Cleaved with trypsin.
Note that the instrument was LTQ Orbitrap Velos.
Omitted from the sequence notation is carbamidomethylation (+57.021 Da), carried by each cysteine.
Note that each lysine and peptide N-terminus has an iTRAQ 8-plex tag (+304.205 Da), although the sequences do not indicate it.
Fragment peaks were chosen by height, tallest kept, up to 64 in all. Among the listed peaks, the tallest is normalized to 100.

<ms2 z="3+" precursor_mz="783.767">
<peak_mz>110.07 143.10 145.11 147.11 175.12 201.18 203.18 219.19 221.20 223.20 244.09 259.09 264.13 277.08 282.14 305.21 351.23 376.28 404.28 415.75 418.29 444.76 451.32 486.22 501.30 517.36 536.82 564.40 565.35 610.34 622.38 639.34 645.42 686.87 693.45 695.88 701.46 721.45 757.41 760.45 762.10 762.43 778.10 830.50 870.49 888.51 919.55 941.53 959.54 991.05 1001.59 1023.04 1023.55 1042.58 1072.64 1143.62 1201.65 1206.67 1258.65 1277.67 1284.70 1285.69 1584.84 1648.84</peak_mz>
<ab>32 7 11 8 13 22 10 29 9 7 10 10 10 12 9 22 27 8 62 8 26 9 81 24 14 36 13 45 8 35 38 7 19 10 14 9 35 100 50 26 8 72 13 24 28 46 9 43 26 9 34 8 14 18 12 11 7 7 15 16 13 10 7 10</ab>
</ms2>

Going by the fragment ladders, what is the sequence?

The neutral mass is 2348.279 Da for the 3+ precursor at m/z 783.767.

Reading from the C-terminal end, the y series starts at water plus a proton (19.018):
y1 451.32: +432.30 = K(+304.21)
y2 564.40: +113.08 = L/I
y3 701.46: +137.06 = H
y4 830.50: +129.04 = E
y5 959.54: +129.04 = E
y6 1072.64: +113.10 = L/I
MH+ exceeds the last y ion by 1276.65, corresponding to a gap, left open

b series (read from the N-terminus; start 1.007, a proton):
b1 404.28: +403.27 = V with the terminal +304.21
b2 517.36: +113.08 = L/I
b3 645.42: +128.06 = Q
b4 760.45: +115.03 = D
b5 888.51: +128.06 = Q
b6 1001.59: +113.08 = L/I
b8 1277.67: +276.08 = a gap (could be E + M(+15.99), in either order)
b ion 1648.84: +371.17 = a gap, left open
What is left from the last b ion to MH+ less water: 682.44 = a gap, left open

Putting the steps together: VLQDQL[gap 276.08]LEEHLK. This is not a full sequence. Read L as L or I.

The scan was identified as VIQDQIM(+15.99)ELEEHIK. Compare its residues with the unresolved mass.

Gap 276.08 -> M(+15.99)E (276.078)
Total: 2348.287 Da calculated, 2348.279 Da from the precursor.

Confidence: 99%
Labelled peaks:
ion	m/z
imm(H)	110.07
internal QD	244.09
internal EE	259.09
internal M(+15.99)E	277.08
intact tag	305.21
y3++	351.23
b1+	404.28
y4++	415.75
y1+	451.32
b2+	517.36
y6++	536.82
y2+	564.40
b3+	645.42
y3+	701.46
b4+	760.45
parent-CH4SO+++	762.43
parent-NH3+++	778.10
y4+	830.50
b5-H2O+	870.49
b5+	888.51
y5-H2O+	941.53
y5+	959.54
b6+	1001.59
y6+	1072.64
b8+	1277.67
y8-CH4SO+	1284.70
b11-CH4SO+	1584.84
b11+	1648.84